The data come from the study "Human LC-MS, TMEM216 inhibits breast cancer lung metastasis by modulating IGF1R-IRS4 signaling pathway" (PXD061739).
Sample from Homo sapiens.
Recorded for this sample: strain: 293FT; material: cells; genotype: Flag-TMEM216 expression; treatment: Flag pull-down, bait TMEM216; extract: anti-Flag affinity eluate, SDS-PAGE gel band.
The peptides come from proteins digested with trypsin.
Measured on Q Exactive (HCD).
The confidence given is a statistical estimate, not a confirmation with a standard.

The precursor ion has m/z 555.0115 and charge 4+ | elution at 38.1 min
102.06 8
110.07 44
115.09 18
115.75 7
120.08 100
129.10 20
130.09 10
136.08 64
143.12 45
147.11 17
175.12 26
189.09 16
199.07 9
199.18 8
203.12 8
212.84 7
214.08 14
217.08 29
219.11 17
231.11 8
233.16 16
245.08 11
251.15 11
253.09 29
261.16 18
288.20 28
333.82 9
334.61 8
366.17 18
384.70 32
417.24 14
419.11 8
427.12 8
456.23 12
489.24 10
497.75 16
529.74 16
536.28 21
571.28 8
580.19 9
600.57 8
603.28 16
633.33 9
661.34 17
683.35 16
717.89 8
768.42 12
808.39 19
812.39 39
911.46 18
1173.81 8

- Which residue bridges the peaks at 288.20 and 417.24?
  They sit 129.04 apart, and that matches glutamate (E) (residue mass 129.04).

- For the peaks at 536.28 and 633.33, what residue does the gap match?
  Gap of 97.05 observed, consistent with residue mass 97.05 for proline (P).

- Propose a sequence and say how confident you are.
  GIIHDPYSEFM[+15.9949]VEEHELR (99%)

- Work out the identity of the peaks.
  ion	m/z
F immonium	120.08
Y immonium	136.08
a_2	143.12
H immonium	110.07
y_6	812.39
int. HD	253.09
int. SE	217.08
y_2	288.20
y_1	175.12
b_5	536.28
y_7	911.46
int. IHD	366.17
y_8++	529.74
y_9++	603.28
int. SE-CO	189.09
y_5	683.35
y_8-CH4SO++	497.75
y_3	417.24
y_7++	456.23
int. IH	251.15
b_6	633.33
int. SE-H2O	199.07
E immonium	102.06
b_10-H2O++	571.28

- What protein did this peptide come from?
  Gamma-tubulin complex component 2 (TUBGCP2, Q9BSJ2), residues 398 to 415.

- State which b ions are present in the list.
  b5 and b6.

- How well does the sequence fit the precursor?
  The mass error is -1.8 ppm, as the calculated m/z is 555.0125.